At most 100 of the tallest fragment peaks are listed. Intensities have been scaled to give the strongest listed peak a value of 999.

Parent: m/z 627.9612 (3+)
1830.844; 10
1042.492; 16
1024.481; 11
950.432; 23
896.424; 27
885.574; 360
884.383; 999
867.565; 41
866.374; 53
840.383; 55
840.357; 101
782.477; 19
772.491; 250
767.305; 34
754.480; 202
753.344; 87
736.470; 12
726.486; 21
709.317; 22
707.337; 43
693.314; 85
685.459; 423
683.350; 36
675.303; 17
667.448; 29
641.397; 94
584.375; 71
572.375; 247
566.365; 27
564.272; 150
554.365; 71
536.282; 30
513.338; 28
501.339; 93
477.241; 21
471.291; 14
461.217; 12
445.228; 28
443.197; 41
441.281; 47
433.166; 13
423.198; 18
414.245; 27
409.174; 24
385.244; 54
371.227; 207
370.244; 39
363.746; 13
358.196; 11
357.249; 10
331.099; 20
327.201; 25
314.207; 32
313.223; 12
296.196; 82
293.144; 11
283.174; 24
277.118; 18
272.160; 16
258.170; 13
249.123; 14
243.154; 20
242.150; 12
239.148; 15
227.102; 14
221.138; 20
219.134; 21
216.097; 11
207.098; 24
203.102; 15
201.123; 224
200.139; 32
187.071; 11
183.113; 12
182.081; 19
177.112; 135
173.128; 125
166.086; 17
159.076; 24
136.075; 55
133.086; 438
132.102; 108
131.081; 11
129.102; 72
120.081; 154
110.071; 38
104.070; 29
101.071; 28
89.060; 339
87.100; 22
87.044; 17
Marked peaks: 101.071 is Q immonium, 110.071 is H immonium, 120.081 is F immonium, 159.076 is a(2), 187.071 is b(2), 216.097 is y(3)-18, 423.198 is b(4), 477.241 is y(5), 536.282 is b(5), 564.272 is y(6), 675.303 is y(7)-18, 683.350 is b(6), 693.314 is y(7), 840.383 is y(8), 896.424 is b(9)-18, 950.432 is y(9)-18, 1024.481 is b(10)-18, 1042.492 is b(10)
Peptide call: DAVHLFSGSQFESSRSGA (90%)
Modifications: none
Elemental formula: C80H120N24O29
Precursor mass error: -1.9 ppm
Bonds covered: 8 of 17
Measured neutral mass: 1880.862 Da
Residues the ladder does not order: D1-A2, V3-H4, S7-Q10, S14-A18

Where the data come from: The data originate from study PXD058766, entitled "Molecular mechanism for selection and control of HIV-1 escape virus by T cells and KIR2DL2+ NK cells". Species listed for the study: Homo sapiens and Human immunodeficiency virus 1. Sample conditions: strain: CD4.221-C*12:02; material: B lymphoblastoid cells; treatment: HIV-1 NL4-3 infection; genotype: virus wild type; time: 3 days post infection; extract: HLA class I peptides (W6/32 immunoprecipitation); fraction: odd fraction pool. Take into account that no protease digestion was applied to these peptides. Data were collected on Q Exactive HF.